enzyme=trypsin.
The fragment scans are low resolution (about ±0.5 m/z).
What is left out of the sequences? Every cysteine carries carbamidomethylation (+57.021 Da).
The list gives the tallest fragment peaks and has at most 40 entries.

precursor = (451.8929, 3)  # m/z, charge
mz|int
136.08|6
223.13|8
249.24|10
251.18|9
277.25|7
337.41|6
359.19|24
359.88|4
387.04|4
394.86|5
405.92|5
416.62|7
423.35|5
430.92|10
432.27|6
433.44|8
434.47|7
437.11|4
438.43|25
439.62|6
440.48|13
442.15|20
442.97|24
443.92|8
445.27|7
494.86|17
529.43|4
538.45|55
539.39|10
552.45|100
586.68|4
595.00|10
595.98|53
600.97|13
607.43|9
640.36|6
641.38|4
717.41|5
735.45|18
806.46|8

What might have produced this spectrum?
* YSDISDVEAAKR (firm)

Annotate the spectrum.
a(2) or y(4)²⁺ at 223.13 | b(2) at 251.18 | y(6)²⁺ at 337.41 | y(7)²⁺ at 394.86 | y(8)²⁺ at 438.43 | y(4) at 445.27 | y(9)²⁺ at 494.86 | y(10)²⁺ at 552.45 | y(11)²⁺ at 595.98